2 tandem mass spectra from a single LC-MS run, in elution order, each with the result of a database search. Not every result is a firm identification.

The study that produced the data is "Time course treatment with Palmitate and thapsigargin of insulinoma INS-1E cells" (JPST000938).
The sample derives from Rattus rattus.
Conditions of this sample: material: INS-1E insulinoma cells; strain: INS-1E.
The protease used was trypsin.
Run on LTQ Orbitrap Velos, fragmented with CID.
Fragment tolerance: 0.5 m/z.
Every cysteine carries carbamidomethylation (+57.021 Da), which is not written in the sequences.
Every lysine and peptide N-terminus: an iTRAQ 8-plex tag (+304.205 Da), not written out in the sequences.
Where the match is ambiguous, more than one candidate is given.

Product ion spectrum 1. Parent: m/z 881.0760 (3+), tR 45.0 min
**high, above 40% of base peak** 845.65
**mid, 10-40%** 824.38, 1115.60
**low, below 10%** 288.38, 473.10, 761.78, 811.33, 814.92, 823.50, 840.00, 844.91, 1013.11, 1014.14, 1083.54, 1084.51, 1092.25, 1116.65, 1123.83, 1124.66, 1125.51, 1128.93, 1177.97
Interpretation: CSVIRDSLYVDSDCTM(+31.99)DIR (prob. 30%) or anything else (prob. 70%)
Marked peaks: 288.38 is y2

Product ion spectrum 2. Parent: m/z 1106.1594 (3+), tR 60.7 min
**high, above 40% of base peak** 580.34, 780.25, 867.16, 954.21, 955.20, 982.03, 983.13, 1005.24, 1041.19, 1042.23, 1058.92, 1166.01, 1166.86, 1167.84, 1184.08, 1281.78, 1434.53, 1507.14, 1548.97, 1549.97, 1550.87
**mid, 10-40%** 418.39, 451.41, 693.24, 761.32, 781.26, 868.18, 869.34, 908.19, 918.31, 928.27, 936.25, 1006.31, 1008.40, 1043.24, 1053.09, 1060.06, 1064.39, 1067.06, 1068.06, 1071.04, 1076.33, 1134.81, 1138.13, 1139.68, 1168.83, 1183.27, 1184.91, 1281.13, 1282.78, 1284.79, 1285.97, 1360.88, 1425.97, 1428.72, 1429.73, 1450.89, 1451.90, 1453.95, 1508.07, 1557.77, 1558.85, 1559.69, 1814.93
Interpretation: unassigned